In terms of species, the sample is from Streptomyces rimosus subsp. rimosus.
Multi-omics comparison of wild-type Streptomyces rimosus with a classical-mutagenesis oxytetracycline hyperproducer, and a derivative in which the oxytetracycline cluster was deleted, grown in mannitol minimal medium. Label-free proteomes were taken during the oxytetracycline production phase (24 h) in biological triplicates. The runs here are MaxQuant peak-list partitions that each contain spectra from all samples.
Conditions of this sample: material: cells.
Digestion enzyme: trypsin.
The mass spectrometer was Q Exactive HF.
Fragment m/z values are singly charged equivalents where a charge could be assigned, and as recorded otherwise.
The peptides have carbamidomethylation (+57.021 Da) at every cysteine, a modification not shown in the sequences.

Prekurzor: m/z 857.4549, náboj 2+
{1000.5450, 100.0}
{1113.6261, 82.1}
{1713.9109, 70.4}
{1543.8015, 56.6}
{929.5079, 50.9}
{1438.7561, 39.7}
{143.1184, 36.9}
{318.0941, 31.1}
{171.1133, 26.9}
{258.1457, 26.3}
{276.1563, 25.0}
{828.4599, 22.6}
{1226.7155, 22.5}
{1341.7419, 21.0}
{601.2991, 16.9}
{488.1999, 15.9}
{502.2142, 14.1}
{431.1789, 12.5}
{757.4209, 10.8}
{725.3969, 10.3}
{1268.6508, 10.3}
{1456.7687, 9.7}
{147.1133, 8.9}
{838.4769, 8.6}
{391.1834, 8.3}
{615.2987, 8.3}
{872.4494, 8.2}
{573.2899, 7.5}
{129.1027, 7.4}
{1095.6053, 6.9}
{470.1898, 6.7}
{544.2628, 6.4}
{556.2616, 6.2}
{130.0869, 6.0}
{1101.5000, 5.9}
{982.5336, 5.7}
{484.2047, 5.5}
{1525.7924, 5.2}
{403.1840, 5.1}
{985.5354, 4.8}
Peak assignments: y(1)-H2O 129.1027 | y(1)-NH3 130.0869 | a(2) 143.1184 | y(1) 147.1133 | b(2) 171.1133 | b(3) 258.1457 | y(2) 276.1563 | internal-SDD 318.0941 | y(3) 391.1834 | internal-SDDL 431.1789 | b(5)-H2O 470.1898 | b(5) 488.1999 | y(6) 757.4209 | y(7) 828.4599 | y(8) 929.5079 | y(9)-H2O 982.5336 | y(9) 1000.5450 | y(10) 1113.6261 | y(11) 1226.7155 | y(12) 1341.7419 | b(14) 1438.7561 | y(13) 1456.7687 | y(14)-H2O 1525.7924 | y(14) 1543.8015 | precursor 1713.9109
Peptide candidates:
- AVSDDLLATARPIDEK, secure
Mods: none
Precursor mass error: +0.4 ppm
Bonds covered: 12 of 15
Protein: Chaperonin GroEL (groL2, A0ABY3Z609)
Position in protein: 125-140
Taxon: Streptomyces rimosus
Observed mass: 1712.895 Da